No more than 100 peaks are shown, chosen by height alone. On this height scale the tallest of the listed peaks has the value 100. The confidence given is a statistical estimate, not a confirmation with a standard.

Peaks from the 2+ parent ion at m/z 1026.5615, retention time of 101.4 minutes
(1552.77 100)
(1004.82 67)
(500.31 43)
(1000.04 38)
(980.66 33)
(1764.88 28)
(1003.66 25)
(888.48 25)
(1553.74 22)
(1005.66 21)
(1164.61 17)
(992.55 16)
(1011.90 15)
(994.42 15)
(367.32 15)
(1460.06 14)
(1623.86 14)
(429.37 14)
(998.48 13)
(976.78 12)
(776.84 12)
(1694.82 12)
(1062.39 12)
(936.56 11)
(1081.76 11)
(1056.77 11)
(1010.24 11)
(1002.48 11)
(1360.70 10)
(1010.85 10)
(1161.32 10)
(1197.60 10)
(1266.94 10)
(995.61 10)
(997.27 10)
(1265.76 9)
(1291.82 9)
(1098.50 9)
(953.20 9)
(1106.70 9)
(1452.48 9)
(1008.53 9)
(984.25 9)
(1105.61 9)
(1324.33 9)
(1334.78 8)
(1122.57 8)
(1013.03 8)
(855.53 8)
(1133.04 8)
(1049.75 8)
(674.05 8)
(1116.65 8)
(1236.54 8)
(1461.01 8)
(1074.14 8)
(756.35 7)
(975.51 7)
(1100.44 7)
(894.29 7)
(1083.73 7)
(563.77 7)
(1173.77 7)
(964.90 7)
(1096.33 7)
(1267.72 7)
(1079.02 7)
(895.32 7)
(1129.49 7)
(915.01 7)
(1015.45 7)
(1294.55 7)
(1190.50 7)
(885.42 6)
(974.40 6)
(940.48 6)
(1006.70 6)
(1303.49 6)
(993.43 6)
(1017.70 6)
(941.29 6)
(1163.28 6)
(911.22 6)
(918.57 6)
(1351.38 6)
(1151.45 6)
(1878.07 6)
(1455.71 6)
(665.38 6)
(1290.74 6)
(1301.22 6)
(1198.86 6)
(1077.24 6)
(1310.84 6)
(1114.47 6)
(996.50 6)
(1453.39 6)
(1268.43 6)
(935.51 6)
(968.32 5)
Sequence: (+229.16)-QAAPPIELDAVWEDIR (99%)
Modifications: a TMT 6/10/11-plex tag on the N-terminus | Elemental formula: C90[13C]4H147N22[15N]O28 | Matched intensity: 31% | Cleavages seen: 10 of 15 | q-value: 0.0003 | Protein match: Pre-mRNA-processing factor 40 homolog A (PRPF40A, O75400) | Measured neutral mass: 2051.108 Da
Interpreted peaks: 429.37 [b2], 500.31 [b3], 776.84 [y13^2], 888.48 [y7], 918.57 [b7-H2O], 936.56 [b7], 1017.70 [parent-H2O^2], 1049.75 [b8], 1098.50 [y9-H2O], 1116.65 [y9], 1164.61 [b9], 1334.78 [b11], 1455.71 [y12], 1552.77 [y13], 1553.74 [y13 13C], 1623.86 [y14], 1694.82 [y15], 1764.88 [b14], 1878.07 [b15]

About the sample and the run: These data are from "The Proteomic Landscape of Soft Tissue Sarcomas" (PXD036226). Source organism: Homo sapiens. Sample details: material: formalin-fixed paraffin-embedded tumour tissue; clinical group: soft tissue sarcoma; mixed: 10 sarcoma patient samples plus pooled reference; fraction: high-pH fraction 04. Protease used: trypsin. Instrument: Orbitrap Fusion Lumos, CID. Fragment tolerance: 0.5 m/z.